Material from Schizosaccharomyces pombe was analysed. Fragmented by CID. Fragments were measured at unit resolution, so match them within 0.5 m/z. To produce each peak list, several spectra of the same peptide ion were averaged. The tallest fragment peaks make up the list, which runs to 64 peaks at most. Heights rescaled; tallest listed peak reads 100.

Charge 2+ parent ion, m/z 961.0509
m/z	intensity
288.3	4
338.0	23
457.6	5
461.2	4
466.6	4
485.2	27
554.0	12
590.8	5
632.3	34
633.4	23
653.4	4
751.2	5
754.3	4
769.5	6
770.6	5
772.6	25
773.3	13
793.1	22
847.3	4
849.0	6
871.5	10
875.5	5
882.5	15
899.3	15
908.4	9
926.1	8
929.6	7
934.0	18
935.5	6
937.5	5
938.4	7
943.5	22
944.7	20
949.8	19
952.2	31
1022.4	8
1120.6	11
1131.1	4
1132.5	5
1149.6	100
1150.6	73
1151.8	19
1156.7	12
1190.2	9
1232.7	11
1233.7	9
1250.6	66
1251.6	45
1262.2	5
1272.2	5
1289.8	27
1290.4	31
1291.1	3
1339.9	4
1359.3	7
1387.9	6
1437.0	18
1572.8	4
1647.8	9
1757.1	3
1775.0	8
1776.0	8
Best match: Q[Gln->pyro-Glu]LLFSVTPVALHPFLQK
Est. probability: 99%
Calculated monoisotopic mass: 1920.0873 Da | Bond coverage: 9 of 16 | From protein: ERO1-like protein 2 (ero12, Q9Y7P1) | Protein positions: 480-496 | Species: Schizosaccharomyces pombe
Assignments:
- y(5), 632.3
- y(6), 769.5
- y(7), 882.5
- y(10), 1149.6
- y(11), 1250.6
- y(13), 1437.0
- y(15)++, 849.0
- b(3), 338.0
- b(4), 485.2
- b(7), 772.6
- b(12), 1289.8
- b(16), 1775.0
- y(8)-H2O, 935.5
- y(10)-NH3, 1132.5
- y(11)-H2O, 1232.7
- b(5)-H2O, 554.0
- b(6)-H2O, 653.4
- b(7)-H2O, 754.3
- b(10)-NH3, 1022.4
- b(16)-H2O, 1757.1
- parent-H2O++, 952.2
- y(10) 13C, 1150.6
- y(11)-H2O 13C, 1233.7
- y(11) 13C, 1251.6
- b(16) 13C, 1776.0